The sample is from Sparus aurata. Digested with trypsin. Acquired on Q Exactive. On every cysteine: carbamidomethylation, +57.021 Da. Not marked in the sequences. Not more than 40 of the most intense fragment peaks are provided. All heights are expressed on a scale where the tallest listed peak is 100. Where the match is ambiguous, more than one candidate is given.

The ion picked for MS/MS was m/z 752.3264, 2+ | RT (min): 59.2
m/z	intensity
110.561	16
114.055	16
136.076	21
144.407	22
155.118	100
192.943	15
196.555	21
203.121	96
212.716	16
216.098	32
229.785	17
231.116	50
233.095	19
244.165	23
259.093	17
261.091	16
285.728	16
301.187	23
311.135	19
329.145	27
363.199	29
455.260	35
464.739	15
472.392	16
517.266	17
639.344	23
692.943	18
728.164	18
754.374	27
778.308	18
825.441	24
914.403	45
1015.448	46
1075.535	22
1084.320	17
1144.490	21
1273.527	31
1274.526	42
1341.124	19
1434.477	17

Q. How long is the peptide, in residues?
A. 12 residues.

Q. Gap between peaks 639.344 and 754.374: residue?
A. The spacing comes out at 115.030. That corresponds to aspartate (D), residue mass 115.027.

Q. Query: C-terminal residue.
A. Arginine, symbol R.

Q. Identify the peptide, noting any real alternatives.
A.
1) VMEETCDYLSTR [0.99]

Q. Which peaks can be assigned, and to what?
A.
- 136.08: immonium Y
- 203.12: a2+
- 231.12: b2+
- 363.20: y3+
- 639.34: y5+
- 754.37: y6+
- 914.40: y7+
- 1015.45: y8+
- 1144.49: y9+
- 1273.53: y10+
- 1274.53: y10+ isotope

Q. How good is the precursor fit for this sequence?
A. Referenced to the computed m/z of 752.3263, the error is +0.1 ppm.

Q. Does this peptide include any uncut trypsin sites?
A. No missed sites.

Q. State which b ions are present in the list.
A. b2.